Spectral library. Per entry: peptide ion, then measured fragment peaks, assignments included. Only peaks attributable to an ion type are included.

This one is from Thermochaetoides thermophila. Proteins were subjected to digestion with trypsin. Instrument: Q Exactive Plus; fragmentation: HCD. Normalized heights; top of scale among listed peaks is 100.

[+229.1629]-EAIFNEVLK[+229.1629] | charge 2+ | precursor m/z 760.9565
230.169	100	tag ion
331.217	20	a1+
359.211	51	b1+
376.274	79	y1+
402.254	16	a2+
430.249	69	b2+
489.358	48	y2+
515.337	17	a3+
543.332	72	b3+
588.427	34	y3+
690.400	29	b4+
717.469	21	y4+
751.952	25	prec-H2O++
752.448	48	prec-NH3++
804.449	21	b5+
831.513	39	y5+
905.490	13	a6+
933.485	68	b6+
978.578	65	y6+
1032.554	48	b7+
1091.662	30	y7+
1145.634	33	b8+
1162.701	40	y8+
Posterior probability: 0.99

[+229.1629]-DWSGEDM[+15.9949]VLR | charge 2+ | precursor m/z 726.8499
158.092	1	y1-NH3+
175.118	8	y1+
230.170	6	tag ion
271.176	2	y2-NH3+
288.202	4	y2+
345.196	5	b1+
470.307	6	y4-CH4SO+
503.281	1	a2+
531.274	2	b2+
534.306	2	y4+
585.335	1	y5-CH4SO+
618.307	2	b3+
694.852	100	prec-CH4SO++
771.399	1	y7-CH4SO+
804.371	2	b5+
858.429	2	y8-CH4SO+
891.404	2	a6+
919.398	11	b6+
1002.435	4	b7-CH4SO+
1044.509	5	y9-CH4SO+
1066.430	2	b7+
1101.503	3	b8-CH4SO+
1165.507	1	b8+
1214.583	2	b9-CH4SO+
Posterior probability: 0.99

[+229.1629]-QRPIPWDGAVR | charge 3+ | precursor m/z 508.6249
158.092	12	y1-NH3+
159.091	7	immonium W
175.119	58	y1+
230.170	28	tag ion
257.160	9	y2-NH3+
257.668	25	b2++
284.139	8	PW internal
297.681	14	b3-NH3++
358.228	11	b1+
362.736	13	b4++
399.166	12	PWD internal
400.705	23	y7++
402.245	83	y4+
497.303	59	b2-NH3+
502.954	8	prec-NH3+++
504.301	7	b6++
514.329	8	b2+
517.274	39	y5+
561.816	73	b7++
625.845	81	b9++
675.373	18	b10++
703.351	33	y6+
707.439	31	b4-NH3+
724.465	7	b4+
800.404	100	y7+
1010.541	28	y9+
Posterior probability: 0.99

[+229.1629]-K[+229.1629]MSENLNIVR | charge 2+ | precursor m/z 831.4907
112.086	5	immonium R-NH3
158.092	7	y1-NH3+
175.119	54	y1+
230.170	45	tag ion
257.160	5	y2-NH3+
274.187	6	y2+
387.270	5	y3+
484.287	6	y4-NH3+
501.313	5	y4+
524.794	14	b5++
559.433	8	a1+
581.337	21	b6++
587.426	28	b1+
614.397	5	y5+
638.359	100	b7++
694.901	41	b8++
711.412	5	y6-NH3+
718.468	8	b2+
728.439	20	y6+
744.437	13	b9++
744.935	14	b9++ isotope
822.492	9	prec-H2O++
822.981	68	prec-NH3++
906.548	5	a4+
934.542	13	b4+
944.514	14	y8+
1048.585	11	b5+
1075.552	24	y9+
1161.670	10	b6+
1275.711	26	b7+
1388.792	14	b8+
Posterior probability: 0.99

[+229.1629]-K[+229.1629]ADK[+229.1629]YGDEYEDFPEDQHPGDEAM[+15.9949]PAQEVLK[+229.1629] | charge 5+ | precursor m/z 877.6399
110.071	13	immonium H
120.080	6	immonium F
141.102	10	PA-CO internal
169.097	9	PA internal
230.170	13	tag ion
258.108	7	QE internal
297.155	18	PAQ internal
376.275	58	y1+
387.248	6	b3++
414.263	7	y5-H2O++
426.197	7	PAQE internal
470.187	9	PEDQ internal
489.358	100	y2+
588.427	54	y3+
617.224	8	PGDEAM[+15.9949] internal
629.674	8	b10+++
668.016	40	b11+++
717.039	15	b12+++
717.470	53	y4+
733.433	24	b7++
773.490	15	b3+
827.513	6	y5-H2O+
828.504	17	y5-NH3+
830.741	6	b15+++
845.528	52	y5+
879.487	6	b9++
916.568	10	y6+
919.116	9	b17+++
944.008	9	b10++
1001.519	71	b11++
1008.820	16	b20+++
1013.615	12	y7+
1051.834	26	b21+++
1075.057	33	b12++
1124.525	46	b23+++
1245.613	33	b15++
1309.643	21	b16++
1378.176	21	b17++
Posterior probability: 0.98